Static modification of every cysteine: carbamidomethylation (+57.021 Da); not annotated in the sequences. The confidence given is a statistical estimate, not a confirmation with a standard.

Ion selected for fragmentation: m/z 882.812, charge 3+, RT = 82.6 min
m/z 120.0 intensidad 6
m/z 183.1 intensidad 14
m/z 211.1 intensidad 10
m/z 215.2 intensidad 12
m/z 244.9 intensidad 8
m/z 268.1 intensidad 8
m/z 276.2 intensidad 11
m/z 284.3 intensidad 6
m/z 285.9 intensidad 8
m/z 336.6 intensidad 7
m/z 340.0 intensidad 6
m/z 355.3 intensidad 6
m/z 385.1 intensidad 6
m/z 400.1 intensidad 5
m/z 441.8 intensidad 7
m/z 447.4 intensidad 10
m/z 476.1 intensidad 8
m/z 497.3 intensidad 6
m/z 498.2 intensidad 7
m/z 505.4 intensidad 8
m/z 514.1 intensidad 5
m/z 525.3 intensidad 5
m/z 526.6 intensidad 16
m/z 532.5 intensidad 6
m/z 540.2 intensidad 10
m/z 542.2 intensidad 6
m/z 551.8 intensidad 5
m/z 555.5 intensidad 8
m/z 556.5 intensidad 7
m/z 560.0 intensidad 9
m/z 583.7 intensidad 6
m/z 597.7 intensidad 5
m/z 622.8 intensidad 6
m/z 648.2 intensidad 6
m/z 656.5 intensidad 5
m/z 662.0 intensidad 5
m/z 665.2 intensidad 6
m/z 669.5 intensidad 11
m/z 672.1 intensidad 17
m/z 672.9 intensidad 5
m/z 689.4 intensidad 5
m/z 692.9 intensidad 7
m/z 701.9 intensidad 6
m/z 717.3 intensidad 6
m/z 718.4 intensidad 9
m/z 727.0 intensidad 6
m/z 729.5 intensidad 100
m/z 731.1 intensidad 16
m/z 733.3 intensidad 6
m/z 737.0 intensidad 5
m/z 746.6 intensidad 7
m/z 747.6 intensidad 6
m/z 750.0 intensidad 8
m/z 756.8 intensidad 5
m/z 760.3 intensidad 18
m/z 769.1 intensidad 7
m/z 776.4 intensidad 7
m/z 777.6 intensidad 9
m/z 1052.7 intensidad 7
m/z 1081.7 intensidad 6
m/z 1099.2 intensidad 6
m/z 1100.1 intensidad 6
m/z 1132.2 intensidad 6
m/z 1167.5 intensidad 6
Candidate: YGPEIEAPGLAPLTQGPLLGPEAVTR
Assignment confidence: very likely
Mods: none
Matched intensity: 30%
Cleavages seen: 6 of 25
Protein match: Protein ELFN1 (Elfn1, Q8C8T7)
Position in protein: 470-495
Protein's organism: Mus musculus
Precursor neutral mass: 2645.414 Da
Fragment annotation:
| m/z | ion |
|---|---|
| 276.2 | y2 |
| 447.4 | b4 |
| 526.6 | y10^2 |
| 542.2 | b5-18 |
| 689.4 | b6 |
| 729.5 | y7 |
| 760.3 | b7 |
| 1052.7 | y10 |

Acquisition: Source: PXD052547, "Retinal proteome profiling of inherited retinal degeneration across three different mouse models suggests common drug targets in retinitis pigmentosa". The sample derives from Mus musculus. The sample: material: retina; genotype: RhoP23H/WT heterozygous; health: retinitis pigmentosa model (autosomal dominant). The digesting enzyme was trypsin. Acquired on Orbitrap Fusion Lumos with HCD. Expect fragment mass errors of up to 0.5 m/z.